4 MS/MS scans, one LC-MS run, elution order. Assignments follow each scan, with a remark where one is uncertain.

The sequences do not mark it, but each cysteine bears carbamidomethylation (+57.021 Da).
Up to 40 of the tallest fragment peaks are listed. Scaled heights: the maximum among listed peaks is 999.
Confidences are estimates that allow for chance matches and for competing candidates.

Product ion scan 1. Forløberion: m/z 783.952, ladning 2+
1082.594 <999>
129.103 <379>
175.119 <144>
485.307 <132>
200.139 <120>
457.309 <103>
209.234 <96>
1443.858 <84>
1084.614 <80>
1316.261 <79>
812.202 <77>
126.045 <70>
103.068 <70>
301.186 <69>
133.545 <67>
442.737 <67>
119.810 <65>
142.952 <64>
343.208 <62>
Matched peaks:
m/z 175.12: y1 +R
m/z 343.21: y3 +PA
m/z 1082.59: y11
m/z 200.14: b2 +AK
m/z 301.19: b3 +T
m/z 485.31: b5 +AL
Assignment: AKTALPAQSAATLPAR
Certainty: highly likely, 90%
Calculated monoisotopic mass: 1565.8889 Da
Bonds covered: 5 of 15

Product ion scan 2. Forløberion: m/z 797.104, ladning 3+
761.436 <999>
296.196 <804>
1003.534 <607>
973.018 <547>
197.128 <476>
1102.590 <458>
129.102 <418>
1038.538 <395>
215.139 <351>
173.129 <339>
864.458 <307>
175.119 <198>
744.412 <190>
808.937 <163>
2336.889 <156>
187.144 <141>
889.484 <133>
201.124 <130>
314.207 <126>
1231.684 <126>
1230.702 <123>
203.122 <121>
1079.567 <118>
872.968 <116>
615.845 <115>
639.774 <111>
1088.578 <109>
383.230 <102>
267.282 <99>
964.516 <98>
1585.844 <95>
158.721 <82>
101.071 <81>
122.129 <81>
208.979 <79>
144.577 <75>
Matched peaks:
m/z 175.12: y1 +R
m/z 761.44: y7
m/z 889.48: y8 +Q
m/z 1003.53: y9 +N
m/z 1102.59: y10 +V
m/z 1230.70: y11 +K
m/z 615.85: y11 2+
m/z 744.41: y14 2+ +SGL
m/z 808.94: y15 2+ +E
m/z 872.97: y16 2+ +Q
m/z 973.02: y18 2+ +SL
m/z 1038.54: y19 2+ +M
m/z 215.14: b2 +LT
m/z 314.21: b3 +V
m/z 864.46: y16-NH3 2+
m/z 964.52: y18-NH3 2+
m/z 1079.57: y20-NH3 2+
m/z 197.13: b2-H2O
m/z 296.20: b3-H2O
m/z 187.14: a2
m/z 173.13: TV-CO internal
m/z 201.12: TV internal
m/z 101.07: Imm-Q
Assignment: LTVMSLQESGLKVNQPASFAIR
Certainty: almost certain, 99%
Calculated monoisotopic mass: 2388.2835 Da
Bonds covered: 12 of 21

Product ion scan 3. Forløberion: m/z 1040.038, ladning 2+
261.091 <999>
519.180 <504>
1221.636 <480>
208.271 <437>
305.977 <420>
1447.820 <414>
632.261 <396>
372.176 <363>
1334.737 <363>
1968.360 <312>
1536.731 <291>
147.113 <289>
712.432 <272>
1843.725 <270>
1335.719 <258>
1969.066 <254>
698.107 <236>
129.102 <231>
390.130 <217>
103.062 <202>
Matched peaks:
m/z 147.11: y1 +K
m/z 1221.64: y10
m/z 1334.74: y11 +L
m/z 1447.82: y12 +L
m/z 261.09: b2 +ME
m/z 390.13: b3 +E
m/z 519.18: b4 +E
m/z 632.26: b5 +I
m/z 129.10: y1-H2O
m/z 372.18: EEI internal
Assignment: MEEEILLLEDQNSKFIK
Certainty: highly likely, 90%
Calculated monoisotopic mass: 2078.0606 Da
Bonds covered: 7 of 16

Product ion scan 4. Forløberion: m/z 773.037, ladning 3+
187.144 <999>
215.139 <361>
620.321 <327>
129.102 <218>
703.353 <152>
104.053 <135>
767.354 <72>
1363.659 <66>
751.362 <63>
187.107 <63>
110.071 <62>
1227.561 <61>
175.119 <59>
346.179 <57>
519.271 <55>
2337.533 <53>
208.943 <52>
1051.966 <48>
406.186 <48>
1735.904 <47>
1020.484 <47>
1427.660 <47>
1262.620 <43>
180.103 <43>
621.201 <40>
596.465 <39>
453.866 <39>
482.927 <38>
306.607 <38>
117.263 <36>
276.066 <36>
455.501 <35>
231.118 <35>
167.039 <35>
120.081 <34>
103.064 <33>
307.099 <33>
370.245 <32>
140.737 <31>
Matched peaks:
m/z 175.12: y1 +R
m/z 406.19: y3 +CA
m/z 519.27: y4 +I
m/z 620.32: y5 +T
m/z 751.36: y6 +M
m/z 1227.56: y10
m/z 1427.66: y12 +TV
m/z 215.14: b2 +TI
m/z 346.18: b3 +M
m/z 1262.62: y11-CH4SO
m/z 187.14: a2
m/z 767.35: p-NH3 3+
m/z 231.12: MV internal
m/z 104.05: Imm-M
Assignment: TIMVDDSKTVTDM(ox)LMTICAR
Certainty: about even, 60%
Competing matches: TIMVDDSKTVTDMLM(ox)TICAR [less likely, 30%]
Positional isomers that this scan does not fully resolve.

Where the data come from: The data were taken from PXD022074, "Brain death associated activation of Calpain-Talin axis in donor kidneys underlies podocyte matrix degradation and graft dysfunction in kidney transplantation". The analysed material came from Homo sapiens. Recorded for this sample: run type: fraction series; material: kidney cortex biopsy, pooled; fraction: gel slice 04. Protease for the digest: trypsin. The measurements were made on Q Exactive HF.